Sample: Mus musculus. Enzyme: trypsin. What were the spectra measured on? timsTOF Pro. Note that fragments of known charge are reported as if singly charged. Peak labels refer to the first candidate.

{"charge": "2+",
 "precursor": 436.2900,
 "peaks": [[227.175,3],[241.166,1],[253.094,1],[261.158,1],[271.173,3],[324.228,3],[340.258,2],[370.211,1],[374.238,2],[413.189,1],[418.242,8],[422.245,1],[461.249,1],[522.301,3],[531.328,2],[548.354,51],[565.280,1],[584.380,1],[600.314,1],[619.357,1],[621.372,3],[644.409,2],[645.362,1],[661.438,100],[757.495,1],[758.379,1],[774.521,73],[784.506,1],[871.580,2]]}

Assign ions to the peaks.
548.354: y4; 661.438: y5; 774.521: y6; 324.228: b3; 584.380: b5; 271.173: y2-NH3; 418.242: y3-NH3; 531.328: y4-NH3; 644.409: y5-NH3; 757.495: y6-NH3; 871.580: parent; 227.175: internal LI; 261.158: internal IF; 340.258: internal LII

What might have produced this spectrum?
PLIIFLR
Est. probability: 0.98

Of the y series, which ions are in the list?
y4, y5 and y6.

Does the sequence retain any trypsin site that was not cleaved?
Zero missed sites.

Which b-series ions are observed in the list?
b3 and b5.

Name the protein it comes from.
Small ribosomal subunit protein eS4 (Rps4x, P62702), residues 43 to 49 (other genes whose proteins hold it: 2).